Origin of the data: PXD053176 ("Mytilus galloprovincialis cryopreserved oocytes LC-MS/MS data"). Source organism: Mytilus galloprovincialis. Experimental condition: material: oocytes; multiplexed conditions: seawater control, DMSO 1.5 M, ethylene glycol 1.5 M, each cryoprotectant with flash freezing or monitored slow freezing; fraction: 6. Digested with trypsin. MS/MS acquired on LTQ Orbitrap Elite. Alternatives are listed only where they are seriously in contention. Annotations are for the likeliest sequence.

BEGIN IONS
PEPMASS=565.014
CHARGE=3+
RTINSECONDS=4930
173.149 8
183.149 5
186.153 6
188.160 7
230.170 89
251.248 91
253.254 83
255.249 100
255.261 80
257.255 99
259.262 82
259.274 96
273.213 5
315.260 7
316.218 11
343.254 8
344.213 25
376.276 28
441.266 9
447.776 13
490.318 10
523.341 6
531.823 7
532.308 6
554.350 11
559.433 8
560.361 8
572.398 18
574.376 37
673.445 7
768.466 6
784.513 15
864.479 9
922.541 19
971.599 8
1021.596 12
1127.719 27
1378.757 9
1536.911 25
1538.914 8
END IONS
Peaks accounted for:
m/z 230.170: intact tag
m/z 376.276: y1
m/z 490.318: y2
m/z 559.433: a1
m/z 864.479: y5
Peptide: [+229.1629]-K[+229.1629]IETC[+57.0215]INK[+229.1629], fairly high, 90%
Mods: a TMT 6/10/11-plex tag on the N-terminus, a TMT 6/10/11-plex tag on K1, carbamidomethylation on C5 and a TMT 6/10/11-plex tag on K8; Theoretical neutral mass: 1692.0213 Da; Bonds covered: 3 of 7; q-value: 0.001; Source protein: Poly [ADP-ribose] polymerase (MGAL_10B064142, A0A8B6HEG2); Protein positions: 444-451; Species: Mytilus galloprovincialis; Neutral mass: 1692.020 Da; Residues whose order the peaks leave open: K1-E3, T4-I6